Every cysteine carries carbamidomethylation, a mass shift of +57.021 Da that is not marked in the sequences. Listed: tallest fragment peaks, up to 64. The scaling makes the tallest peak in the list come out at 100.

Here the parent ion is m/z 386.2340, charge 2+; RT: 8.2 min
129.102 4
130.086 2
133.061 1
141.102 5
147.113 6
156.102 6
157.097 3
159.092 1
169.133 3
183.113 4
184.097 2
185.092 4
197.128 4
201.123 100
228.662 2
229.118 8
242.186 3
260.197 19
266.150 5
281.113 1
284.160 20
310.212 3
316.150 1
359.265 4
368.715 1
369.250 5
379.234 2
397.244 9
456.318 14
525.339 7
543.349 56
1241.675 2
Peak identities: {"201.123": "a2", "543.349": "y5", "284.160": "internal SPV", "260.197": "y2", "456.318": "y4", "397.244": "internal ISPV", "229.118": "b2", "525.339": "y5-H2O", "147.113": "y1", "266.150": "internal SPV-H2O", "185.092": "internal SP", "197.128": "internal PV", "359.265": "y3", "129.102": "y1-H2O", "310.212": "internal PVL", "169.133": "internal PV-CO", "157.097": "internal SP-CO", "242.186": "y2-H2O", "130.086": "y1-NH3", "228.662": "y4++", "316.150": "b3"}
Best candidate: DISPVLK [35%] or DLSPVLK [30%] or DISPVIK [30%]
Mass alone cannot separate the I and L versions.

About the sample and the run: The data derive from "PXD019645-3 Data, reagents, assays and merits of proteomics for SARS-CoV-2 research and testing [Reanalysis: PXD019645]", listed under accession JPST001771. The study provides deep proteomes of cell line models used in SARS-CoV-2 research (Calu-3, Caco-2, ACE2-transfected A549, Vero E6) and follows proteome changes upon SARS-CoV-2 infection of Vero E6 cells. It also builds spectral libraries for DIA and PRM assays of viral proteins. Sample conditions: material: cells. Proteolysis: trypsin. Instrument of acquisition: Orbitrap Fusion Lumos.